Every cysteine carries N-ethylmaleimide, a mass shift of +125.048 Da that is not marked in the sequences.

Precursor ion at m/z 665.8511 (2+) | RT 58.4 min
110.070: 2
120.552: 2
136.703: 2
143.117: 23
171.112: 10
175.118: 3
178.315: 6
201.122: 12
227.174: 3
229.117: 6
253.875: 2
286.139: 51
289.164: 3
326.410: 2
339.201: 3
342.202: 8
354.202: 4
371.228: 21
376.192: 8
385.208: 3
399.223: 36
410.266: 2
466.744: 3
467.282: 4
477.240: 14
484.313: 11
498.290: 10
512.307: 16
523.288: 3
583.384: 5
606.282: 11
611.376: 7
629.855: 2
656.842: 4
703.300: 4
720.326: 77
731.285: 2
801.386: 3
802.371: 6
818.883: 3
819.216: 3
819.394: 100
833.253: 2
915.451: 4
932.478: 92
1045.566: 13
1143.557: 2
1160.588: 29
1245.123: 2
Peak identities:
ion	m/z
y1	175.118
y2	289.164
y3	376.192
y4	477.240
y5	606.282
y6	720.326
y7	819.394
y8	932.478
y8 2+	466.744
y9	1045.566
y9 2+	523.288
y10	1160.588
b2	171.112
b3	286.139
b4	399.223
b5	512.307
b6	611.376
y6-NH3	703.300
y7-H2O	801.386
y7-NH3	802.371
y8-NH3	915.451
y10-NH3	1143.557
a2	143.117
a4	371.228
a5	484.313
a6	583.384
p-H2O 2+	656.842
ID-CO internal	201.122
IL internal	227.174
ID internal	229.117
IDI internal	342.202
Best candidate: GIDILVNETSNR (99%)
Modified residues: none
Chemical formula: C55H95N17O21
Calculated mass: 1329.6888 Da
Error: -0.9 ppm
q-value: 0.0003
Residues whose order the peaks leave open: G1-I2

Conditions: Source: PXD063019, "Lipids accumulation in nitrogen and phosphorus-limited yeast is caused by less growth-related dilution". Organisms in this study: Yarrowia lipolytica and Rhodotorula toruloides. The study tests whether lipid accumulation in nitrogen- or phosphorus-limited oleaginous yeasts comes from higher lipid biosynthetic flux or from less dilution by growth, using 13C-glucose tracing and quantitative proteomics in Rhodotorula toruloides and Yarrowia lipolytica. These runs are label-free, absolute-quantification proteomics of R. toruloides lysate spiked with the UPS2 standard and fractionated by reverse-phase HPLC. Sample conditions: strain: IFO0880; material: cells; method: label-free data-dependent acquisition, Orbitrap Fusion Lumos. Cleavage enzyme: trypsin. Which fragmentation method? HCD.